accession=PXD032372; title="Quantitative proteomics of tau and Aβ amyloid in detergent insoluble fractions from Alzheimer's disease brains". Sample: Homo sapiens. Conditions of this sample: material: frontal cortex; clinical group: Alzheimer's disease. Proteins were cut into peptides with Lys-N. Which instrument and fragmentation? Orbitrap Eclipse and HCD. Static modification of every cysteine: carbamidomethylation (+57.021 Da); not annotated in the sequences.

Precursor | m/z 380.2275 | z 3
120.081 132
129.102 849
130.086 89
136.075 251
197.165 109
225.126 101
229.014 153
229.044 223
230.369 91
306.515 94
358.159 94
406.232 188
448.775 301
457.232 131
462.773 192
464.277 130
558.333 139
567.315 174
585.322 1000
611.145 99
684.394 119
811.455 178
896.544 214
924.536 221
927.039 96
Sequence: KNARGQVGLVP 90%
PTMs: none | Formula: C49H87N17O14 | Precursor mass error: -1.0 ppm | Matched intensity: 24% | Bond coverage: 3 of 10 | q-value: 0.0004 | Observed mass: 1137.661 Da | Order taken from the database: K1-N2, A3-G8, V10-P11
Peak labels: 896.544 (y9), 448.775 (y9^2), 811.455 (b8), 406.232 (b8^2), 924.536 (b9), 462.773 (b9^2)